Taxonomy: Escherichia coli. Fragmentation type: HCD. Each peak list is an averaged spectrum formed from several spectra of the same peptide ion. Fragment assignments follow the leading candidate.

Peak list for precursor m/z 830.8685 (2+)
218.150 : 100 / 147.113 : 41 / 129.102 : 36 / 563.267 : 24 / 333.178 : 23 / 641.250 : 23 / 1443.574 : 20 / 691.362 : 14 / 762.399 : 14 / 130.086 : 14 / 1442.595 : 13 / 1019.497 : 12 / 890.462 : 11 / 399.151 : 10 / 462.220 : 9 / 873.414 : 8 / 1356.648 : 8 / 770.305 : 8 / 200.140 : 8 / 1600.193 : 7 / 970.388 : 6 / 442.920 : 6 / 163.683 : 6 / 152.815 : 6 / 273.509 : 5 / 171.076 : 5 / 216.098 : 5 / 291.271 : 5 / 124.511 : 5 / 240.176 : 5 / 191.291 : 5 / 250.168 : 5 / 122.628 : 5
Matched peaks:
y1	147.113
y2	218.150
y3	333.178
y4	462.220
y5	563.267
y6	691.362
y7	762.399
y8	890.462
y9	1019.497
b4	399.151
b13	1443.574
y1-H2O	129.102
y1-NH3	130.086
y2-H2O	200.140
Candidate peptides: {"Q[Gln->pyro-Glu]ADTN[Deamidated]QEQAKTEDAK": "99%"}
Share of listed intensity explained: 71%; Cleavages seen: 10 of 14; From protein: Sec-independent protein translocase protein TatA (tatA, P69428); Position in protein: 68-82; Species: Escherichia coli; Order not fixed by the main ion series: Q1-T4, N5-Q6